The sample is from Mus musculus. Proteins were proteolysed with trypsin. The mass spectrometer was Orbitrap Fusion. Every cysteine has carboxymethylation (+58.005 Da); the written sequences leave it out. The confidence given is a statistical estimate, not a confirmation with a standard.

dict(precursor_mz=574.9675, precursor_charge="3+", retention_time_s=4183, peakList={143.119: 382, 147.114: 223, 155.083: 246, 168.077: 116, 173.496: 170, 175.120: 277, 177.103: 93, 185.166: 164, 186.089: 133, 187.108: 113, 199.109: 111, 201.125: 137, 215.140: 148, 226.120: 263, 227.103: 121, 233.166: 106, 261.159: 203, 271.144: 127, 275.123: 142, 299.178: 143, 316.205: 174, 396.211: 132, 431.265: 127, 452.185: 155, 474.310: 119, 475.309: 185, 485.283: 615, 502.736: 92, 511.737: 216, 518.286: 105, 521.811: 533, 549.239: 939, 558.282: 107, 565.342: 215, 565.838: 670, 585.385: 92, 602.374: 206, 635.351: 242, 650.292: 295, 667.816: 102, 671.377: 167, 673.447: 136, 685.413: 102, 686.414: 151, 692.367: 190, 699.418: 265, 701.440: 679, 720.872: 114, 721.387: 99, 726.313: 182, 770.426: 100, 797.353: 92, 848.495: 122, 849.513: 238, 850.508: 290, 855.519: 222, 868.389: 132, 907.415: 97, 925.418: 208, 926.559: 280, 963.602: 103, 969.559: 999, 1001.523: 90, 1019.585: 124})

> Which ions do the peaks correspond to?
549.239 y5 | 701.440 b7 | 650.292 y6 | 926.559 b10 | 226.120 PGA internal | 147.114 y1 | 855.519 b9 | 511.737 y10^2 | 925.418 y9 | 602.374 b6 | 452.185 y4 | 275.123 y5^2 | 673.447 a7 | 868.389 y8 | 907.415 y9-H2O | 797.353 y7 | 502.736 y10-H2O^2

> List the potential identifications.
KGVLFGVPGAFTPGCSK (99%)

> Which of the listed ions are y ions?
y1, y4, y5, y6, y7, y8, y9 and y10.

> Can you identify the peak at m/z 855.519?
The peak at m/z 855.519 is the ion b9, which here means the first 9 residues (KGVLFGVPG), charge 1+.